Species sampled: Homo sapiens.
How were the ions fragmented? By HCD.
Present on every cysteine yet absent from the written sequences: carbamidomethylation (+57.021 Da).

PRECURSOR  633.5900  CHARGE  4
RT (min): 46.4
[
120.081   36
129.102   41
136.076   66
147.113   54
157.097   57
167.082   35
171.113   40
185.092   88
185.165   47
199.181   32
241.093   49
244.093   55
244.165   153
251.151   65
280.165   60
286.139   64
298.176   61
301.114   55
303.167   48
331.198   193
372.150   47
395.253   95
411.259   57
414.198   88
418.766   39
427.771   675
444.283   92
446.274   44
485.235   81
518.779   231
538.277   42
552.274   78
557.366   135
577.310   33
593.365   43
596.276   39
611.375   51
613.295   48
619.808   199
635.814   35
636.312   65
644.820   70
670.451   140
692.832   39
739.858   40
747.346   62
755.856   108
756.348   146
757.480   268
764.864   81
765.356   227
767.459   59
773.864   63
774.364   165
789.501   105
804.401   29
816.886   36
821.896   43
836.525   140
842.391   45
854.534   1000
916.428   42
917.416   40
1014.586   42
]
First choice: LGDQAQGSTHTPINGSLPSLLLSPK
Reliability: 99%
Mods: none | Formula: C110H183N31O37 | Error: -3.2 ppm | Explained intensity: 63% | Backbone bonds with an ion: 13 of 24
Ions assigned:
[
120.081   36 ?
129.102   41 y1-H2O
136.076   66 ?
147.113   54 y1
157.097   57 y3-H2O^2
167.082   35 internal PS-H2O
171.113   40 b2
185.092   88 internal PS
185.165   47 ?
199.181   32 ?
241.093   49 ?
244.093   55 internal DQ
244.165   153 y2
251.151   65 ?
280.165   60 internal SLP-H2O
286.139   64 b3
298.176   61 internal SLP
301.114   55 internal GDQ
303.167   48 ?
331.198   193 y3
372.150   47 internal GDQA
395.253   95 ?
411.259   57 internal LPSL
414.198   88 b4
418.766   39 y8-H2O^2
427.771   675 y8^2
444.283   92 y4
446.274   44 ?
485.235   81 b5
518.779   231 ?
538.277   42 ?
552.274   78 ?
557.366   135 y5
577.310   33 ?
593.365   43 ?
596.276   39 ?
611.375   51 internal PSLLLS
613.295   48 b6
619.808   199 ?
635.814   35 ?
636.312   65 ?
644.820   70 b13-H2O^2
670.451   140 y6
692.832   39 ?
739.858   40 ?
747.346   62 ?
755.856   108 ?
756.348   146 ?
757.480   268 y7
764.864   81 ?
765.356   227 ?
767.459   59 ?
773.864   63 b16-H2O^2
774.364   165 b16-NH3^2
789.501   105 ?
804.401   29 ?
816.886   36 ?
821.896   43 ?
836.525   140 y8-H2O
842.391   45 ?
854.534   1000 y8
916.428   42 ?
917.416   40 ?
1014.586   42 ?
]